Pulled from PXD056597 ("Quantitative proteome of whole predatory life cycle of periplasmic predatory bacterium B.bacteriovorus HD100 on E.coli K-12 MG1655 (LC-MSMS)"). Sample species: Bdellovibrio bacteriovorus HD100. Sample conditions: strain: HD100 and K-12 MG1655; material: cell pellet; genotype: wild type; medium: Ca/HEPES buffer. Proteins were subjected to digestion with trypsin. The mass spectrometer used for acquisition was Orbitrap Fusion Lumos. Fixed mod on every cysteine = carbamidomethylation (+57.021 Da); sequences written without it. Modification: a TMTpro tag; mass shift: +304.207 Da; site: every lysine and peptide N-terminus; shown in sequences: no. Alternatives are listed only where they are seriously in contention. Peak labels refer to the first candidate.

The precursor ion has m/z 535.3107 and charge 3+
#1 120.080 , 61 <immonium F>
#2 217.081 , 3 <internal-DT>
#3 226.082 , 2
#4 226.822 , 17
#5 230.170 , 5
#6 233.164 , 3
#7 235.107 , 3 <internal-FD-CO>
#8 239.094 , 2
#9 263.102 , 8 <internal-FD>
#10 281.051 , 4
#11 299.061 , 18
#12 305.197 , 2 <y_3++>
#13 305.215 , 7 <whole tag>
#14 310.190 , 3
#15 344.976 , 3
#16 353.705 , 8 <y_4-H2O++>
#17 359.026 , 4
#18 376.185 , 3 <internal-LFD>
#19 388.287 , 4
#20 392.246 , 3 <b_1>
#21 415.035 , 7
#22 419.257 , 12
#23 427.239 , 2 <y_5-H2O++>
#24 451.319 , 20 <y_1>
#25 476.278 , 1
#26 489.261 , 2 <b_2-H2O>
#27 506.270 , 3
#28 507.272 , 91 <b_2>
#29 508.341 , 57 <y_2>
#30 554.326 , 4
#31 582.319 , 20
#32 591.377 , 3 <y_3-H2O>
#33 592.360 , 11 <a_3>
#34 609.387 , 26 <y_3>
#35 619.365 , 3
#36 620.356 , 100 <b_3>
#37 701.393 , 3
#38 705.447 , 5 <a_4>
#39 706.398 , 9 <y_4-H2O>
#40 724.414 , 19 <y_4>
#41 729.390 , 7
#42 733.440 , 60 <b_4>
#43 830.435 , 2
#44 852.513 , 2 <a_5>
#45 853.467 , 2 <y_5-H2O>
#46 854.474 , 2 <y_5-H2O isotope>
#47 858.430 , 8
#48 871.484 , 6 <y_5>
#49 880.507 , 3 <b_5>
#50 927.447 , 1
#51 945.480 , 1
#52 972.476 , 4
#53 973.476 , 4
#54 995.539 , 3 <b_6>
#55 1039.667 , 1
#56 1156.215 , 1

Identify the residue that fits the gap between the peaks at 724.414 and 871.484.
The spacing of 147.070 matches phenylalanine (F), whose residue mass is 147.068.

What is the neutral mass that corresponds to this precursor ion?
(m/z − 1.00728) × 3 = 1602.910 Da.

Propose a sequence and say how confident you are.
SDILFDTGK (prob. 99%)